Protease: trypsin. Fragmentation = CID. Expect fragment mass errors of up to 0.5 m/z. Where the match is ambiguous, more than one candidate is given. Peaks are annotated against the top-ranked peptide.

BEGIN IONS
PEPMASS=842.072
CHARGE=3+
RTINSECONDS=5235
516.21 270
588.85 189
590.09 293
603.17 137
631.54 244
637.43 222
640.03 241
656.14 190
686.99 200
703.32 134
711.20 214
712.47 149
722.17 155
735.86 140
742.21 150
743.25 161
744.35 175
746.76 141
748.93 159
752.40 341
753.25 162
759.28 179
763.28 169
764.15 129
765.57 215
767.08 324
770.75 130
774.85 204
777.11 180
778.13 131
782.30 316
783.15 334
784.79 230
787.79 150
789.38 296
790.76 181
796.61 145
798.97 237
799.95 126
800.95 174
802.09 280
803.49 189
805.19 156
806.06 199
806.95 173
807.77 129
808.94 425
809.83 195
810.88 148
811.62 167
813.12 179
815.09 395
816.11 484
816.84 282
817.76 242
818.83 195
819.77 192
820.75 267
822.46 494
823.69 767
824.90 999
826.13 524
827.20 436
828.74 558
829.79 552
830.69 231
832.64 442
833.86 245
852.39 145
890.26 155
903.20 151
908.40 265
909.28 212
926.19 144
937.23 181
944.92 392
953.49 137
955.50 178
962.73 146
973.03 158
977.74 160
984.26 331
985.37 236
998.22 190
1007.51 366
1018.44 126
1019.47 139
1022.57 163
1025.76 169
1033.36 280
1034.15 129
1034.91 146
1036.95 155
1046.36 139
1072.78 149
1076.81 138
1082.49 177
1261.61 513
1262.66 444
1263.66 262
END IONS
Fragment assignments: -
Peptide call: no peptide assigned
Measured neutral mass: 2523.194 Da